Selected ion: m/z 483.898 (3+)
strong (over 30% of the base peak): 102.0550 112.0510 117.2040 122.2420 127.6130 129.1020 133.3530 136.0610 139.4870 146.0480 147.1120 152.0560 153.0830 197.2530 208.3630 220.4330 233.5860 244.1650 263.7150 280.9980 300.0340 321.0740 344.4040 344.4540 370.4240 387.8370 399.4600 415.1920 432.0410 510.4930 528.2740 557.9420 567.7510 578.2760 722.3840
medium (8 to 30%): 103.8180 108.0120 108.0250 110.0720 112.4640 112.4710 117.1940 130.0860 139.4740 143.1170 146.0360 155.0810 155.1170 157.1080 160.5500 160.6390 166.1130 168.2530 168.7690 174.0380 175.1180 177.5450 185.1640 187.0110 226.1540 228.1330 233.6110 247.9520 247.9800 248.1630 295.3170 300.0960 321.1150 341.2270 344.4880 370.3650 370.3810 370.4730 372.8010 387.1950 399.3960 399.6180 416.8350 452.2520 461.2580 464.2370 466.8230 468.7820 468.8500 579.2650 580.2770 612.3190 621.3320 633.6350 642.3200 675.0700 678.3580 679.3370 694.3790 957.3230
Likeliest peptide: REELNETNSETK
Probability: 90%
Calculated monoisotopic mass: 1448.6743 Da; Intensity explained: 17%; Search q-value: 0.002; Measured neutral mass: 1448.672 Da; Specificity: one end was not made by the enzyme; Order not fixed by the main ion series: R1-E3, S9-E10
Peak identities: 102.0550 = Imm-E | 129.1020 = y1-H2O | 130.0860 = y1-NH3 | 147.1120 = y1 | 248.1630 = y2 | 387.1950 = a3 | 415.1920 = b3 | 464.2370 = y4 | 528.2740 = b4 | 578.2760 = y5 | 642.3200 = b5 | 679.3370 = y6

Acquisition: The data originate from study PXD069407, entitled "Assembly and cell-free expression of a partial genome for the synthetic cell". Conditions of this sample: material: cell-free expression reaction (PURE system); time: 16 h at 37 °C; extract: tryptic digest. Digestion of the proteins employed trypsin. Instrument = Q Exactive.